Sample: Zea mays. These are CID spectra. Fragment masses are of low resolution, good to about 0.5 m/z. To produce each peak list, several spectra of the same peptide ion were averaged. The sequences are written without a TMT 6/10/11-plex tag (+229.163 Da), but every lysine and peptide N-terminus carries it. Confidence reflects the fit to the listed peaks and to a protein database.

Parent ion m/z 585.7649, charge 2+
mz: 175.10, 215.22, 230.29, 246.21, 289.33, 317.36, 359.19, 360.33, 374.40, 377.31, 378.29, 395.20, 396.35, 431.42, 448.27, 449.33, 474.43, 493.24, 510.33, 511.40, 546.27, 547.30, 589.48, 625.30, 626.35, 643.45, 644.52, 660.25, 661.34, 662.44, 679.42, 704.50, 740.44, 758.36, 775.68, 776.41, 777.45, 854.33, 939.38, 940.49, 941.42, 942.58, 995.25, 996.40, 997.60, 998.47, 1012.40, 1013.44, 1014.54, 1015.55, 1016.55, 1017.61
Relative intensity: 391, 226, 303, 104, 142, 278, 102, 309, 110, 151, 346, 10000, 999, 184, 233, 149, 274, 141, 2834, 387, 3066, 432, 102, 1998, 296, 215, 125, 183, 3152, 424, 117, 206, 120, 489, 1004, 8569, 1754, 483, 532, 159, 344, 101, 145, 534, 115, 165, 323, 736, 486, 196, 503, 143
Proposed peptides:
- SGGDDDYGR | 99%
Modified residues: only the fixed ones | Molecular formula: C44[13C]4H72N13[15N]O20 | Share of listed intensity explained: 83% | Bonds covered: 6 of 8 | Order taken from the database: G2-D4
Marked peaks:
175.10: y1
395.20: y3
510.33: y4
625.30: y5
854.33: y8
546.27: b4
661.34: b5
776.41: b6
939.38: b7
996.40: b8
215.22: y2-NH3
378.29: y3-NH3
758.36: b6-H2O
396.35: y3 isotope
511.40: y4 isotope
547.30: b4 isotope
626.35: y5 isotope
662.44: b5 isotope
777.45: b6 isotope
940.49: b7 isotope
997.60: b8 isotope